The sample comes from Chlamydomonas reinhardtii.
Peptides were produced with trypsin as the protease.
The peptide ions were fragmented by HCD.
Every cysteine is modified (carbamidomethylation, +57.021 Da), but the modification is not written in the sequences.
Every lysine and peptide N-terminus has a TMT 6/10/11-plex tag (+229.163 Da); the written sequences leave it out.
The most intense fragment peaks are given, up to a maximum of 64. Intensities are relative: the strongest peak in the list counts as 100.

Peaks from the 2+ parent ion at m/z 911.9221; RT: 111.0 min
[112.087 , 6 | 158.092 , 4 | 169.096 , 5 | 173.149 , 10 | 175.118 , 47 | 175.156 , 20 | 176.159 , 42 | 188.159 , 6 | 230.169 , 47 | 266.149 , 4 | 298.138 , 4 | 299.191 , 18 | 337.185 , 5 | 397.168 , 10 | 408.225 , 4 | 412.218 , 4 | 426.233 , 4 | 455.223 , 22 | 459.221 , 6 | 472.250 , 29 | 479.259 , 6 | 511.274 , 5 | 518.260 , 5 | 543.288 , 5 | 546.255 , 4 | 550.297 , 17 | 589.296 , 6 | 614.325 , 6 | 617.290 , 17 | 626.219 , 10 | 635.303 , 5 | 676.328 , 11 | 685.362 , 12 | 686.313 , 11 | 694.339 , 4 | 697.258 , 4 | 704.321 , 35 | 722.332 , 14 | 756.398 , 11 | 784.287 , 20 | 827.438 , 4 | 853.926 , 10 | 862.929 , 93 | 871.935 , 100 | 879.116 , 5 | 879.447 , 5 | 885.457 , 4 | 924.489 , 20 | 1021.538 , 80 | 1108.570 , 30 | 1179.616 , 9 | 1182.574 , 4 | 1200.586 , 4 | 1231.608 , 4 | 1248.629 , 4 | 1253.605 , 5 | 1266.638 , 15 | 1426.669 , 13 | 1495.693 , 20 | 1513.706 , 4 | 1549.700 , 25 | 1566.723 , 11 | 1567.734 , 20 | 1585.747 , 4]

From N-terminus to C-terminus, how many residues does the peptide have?
It has 16 residues.

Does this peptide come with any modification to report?
Yes, report phosphorylation on S1.

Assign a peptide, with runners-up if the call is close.
S[Phospho]CSASPPAAAAAPAER
Assignment confidence: firm

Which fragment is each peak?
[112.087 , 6 imm R-NH3 | 158.092 , 4 y(1)-NH3 | 169.096 , 5 int. PA | 173.149 , 10 n/a | 175.118 , 47 y(1) | 175.156 , 20 n/a | 176.159 , 42 n/a | 188.159 , 6 n/a | 230.169 , 47 cleaved tag | 266.149 , 4 int. PPA | 298.138 , 4 int. PAE | 299.191 , 18 n/a | 337.185 , 5 int. PPAA | 397.168 , 10 b(1) | 408.225 , 4 int. PPAAA | 412.218 , 4 n/a | 426.233 , 4 n/a | 455.223 , 22 y(4)-NH3 | 459.221 , 6 b(2)-H3PO4 | 472.250 , 29 y(4) | 479.259 , 6 int. PPAAAA | 511.274 , 5 y(11)++ | 518.260 , 5 n/a | 543.288 , 5 y(5) | 546.255 , 4 b(3)-H3PO4 | 550.297 , 17 n/a | 589.296 , 6 n/a | 614.325 , 6 y(6) | 617.290 , 17 b(4)-H3PO4 | 626.219 , 10 b(3)-H2O | 635.303 , 5 n/a | 676.328 , 11 n/a | 685.362 , 12 y(7) | 686.313 , 11 n/a | 694.339 , 4 n/a | 697.258 , 4 b(4)-H2O | 704.321 , 35 b(5)-H3PO4 | 722.332 , 14 n/a | 756.398 , 11 y(8) | 784.287 , 20 b(5)-H2O | 827.438 , 4 y(9) | 853.926 , 10 n/a | 862.929 , 93 precursor-H3PO4++ | 871.935 , 100 n/a | 879.116 , 5 n/a | 879.447 , 5 n/a | 885.457 , 4 n/a | 924.489 , 20 y(10) | 1021.538 , 80 y(11) | 1108.570 , 30 y(12) | 1179.616 , 9 y(13) | 1182.574 , 4 b(11)-H3PO4 | 1200.586 , 4 n/a | 1231.608 , 4 n/a | 1248.629 , 4 y(14)-H2O | 1253.605 , 5 b(12)-H3PO4 | 1266.638 , 15 y(14) | 1426.669 , 13 y(15) | 1495.693 , 20 n/a | 1513.706 , 4 n/a | 1549.700 , 25 n/a | 1566.723 , 11 n/a | 1567.734 , 20 n/a | 1585.747 , 4 n/a]

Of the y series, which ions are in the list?
y1, y4, y5, y6, y7, y8, y9, y10, y11, y12, y13, y14 and y15.

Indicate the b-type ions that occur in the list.
b1.